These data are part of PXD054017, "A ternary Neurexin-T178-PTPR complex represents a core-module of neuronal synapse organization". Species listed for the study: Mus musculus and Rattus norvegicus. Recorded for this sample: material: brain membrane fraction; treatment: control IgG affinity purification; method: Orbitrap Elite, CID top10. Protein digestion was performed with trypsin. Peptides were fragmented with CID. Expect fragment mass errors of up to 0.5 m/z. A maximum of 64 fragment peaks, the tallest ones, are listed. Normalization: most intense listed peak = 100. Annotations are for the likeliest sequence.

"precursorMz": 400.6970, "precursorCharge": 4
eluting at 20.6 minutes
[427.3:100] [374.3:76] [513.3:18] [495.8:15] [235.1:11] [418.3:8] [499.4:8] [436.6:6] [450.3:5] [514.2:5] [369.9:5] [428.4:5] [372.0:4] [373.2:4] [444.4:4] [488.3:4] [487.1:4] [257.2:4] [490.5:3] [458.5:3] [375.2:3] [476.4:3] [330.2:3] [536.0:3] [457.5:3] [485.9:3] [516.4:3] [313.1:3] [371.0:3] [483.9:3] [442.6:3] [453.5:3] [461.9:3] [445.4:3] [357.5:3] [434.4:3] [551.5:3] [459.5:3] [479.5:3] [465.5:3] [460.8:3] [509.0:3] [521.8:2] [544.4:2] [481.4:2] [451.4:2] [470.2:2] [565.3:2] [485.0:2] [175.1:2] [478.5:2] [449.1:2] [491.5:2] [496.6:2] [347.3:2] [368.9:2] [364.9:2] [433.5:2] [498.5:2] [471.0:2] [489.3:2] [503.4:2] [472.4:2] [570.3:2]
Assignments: 175.1: y1 +R | 513.3: y5 | 374.3: y7²⁺ +PH | 495.8: y13³⁺ | 427.3: b7²⁺ | 514.2: y5 13C
Rank 1: DRHSELDPHPSGPR
Estimated probability: 99%
Modifications: none | Error: +2.5 ppm | Cleavages seen: 4 of 13 | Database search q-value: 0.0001 | Protein match: Syntaphilin (Snph, Q80U23) | Location: 344-357 | Taxon: Mus musculus | Neutral mass: 1598.759 Da